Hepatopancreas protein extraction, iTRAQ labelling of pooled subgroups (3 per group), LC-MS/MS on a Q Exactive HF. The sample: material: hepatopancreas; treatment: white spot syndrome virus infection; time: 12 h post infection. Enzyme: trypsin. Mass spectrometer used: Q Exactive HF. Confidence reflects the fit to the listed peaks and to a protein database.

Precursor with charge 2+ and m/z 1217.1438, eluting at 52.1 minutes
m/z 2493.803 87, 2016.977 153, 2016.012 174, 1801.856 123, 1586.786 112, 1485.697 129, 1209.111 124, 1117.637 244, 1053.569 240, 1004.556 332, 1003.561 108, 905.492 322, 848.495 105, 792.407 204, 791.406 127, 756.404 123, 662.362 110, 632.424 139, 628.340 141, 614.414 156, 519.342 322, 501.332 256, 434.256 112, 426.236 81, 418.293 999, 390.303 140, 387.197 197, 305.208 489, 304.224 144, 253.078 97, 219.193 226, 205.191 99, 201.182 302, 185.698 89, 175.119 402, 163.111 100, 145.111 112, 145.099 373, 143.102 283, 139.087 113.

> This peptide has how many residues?
Its length is 18 residues.

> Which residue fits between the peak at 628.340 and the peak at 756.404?
The peaks are 128.064 apart, matching glutamine (Q) with residue mass 128.059.

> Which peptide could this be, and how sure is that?
[+304.2054]-ITISETWNMPTVQIQPDR
Match confidence: near certain

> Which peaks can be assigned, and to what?
175.12 → y1+
387.20 → y3+
390.30 → a1+
418.29 → b1+
426.24 → PTVQ internal
501.33 → b2-H2O+
519.34 → b2+
614.41 → b3-H2O+
628.34 → y5+
632.42 → b3+
756.40 → y6+
848.50 → b5+
1053.57 → y9+
1117.64 → b7-H2O+
1801.86 → y15+
2016.01 → y17+

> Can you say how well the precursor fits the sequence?
The deviation from the calculated m/z of 1217.1411 is +2.2 ppm.

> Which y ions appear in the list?
y1, y3, y5, y6, y9, y15 and y17.

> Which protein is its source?
Putative basement membrane-specific heparan sulfate proteoglycan core protein isoform X11 (C7M84_005268, A0A3R7SUV3), residues 898 to 915.